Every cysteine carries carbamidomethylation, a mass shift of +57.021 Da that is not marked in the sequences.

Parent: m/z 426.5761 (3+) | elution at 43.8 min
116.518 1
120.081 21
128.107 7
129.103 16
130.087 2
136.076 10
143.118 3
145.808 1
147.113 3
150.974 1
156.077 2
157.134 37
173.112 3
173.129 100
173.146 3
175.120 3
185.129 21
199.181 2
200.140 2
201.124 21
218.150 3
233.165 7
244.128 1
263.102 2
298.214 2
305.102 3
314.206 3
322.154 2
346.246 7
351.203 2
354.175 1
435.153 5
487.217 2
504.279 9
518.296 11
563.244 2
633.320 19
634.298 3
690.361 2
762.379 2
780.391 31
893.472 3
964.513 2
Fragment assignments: 147.11 = y1+; 218.15 = y2+; 346.25 = y3+; 518.30 = y5+; 633.32 = y6+; 780.39 = y7+; 893.47 = y8+; 964.51 = y9+; 201.12 = b2+; 314.21 = b3+; 129.10 = y1-H2O+; 130.09 = y1-NH3+; 200.14 = y2-H2O+; 762.38 = y7-H2O+; 173.13 = a2+; 157.13 = int(LA-CO); 185.13 = int(LA); 244.13 = int(DK); 263.10 = int(FD); 298.21 = int(LLA); 435.15 = int(FDGD); 120.08 = immonium F
Ranked matches:
1) SLLAIFDGDKAK (near certain, 99%)
Formula: C58H96N14O18
Monoisotopic mass: 1276.7027 Da
Error: +2.9 ppm
Organism: Sordaria macrospora

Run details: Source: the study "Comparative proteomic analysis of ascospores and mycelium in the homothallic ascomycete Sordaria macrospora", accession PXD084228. The sample was sourced from Sordaria macrospora. Experimental condition: genotype: wild type; medium: SWG medium. The peptides come from proteins digested with trypsin. Fragmentation by HCD; spectra measured on Q Exactive HF.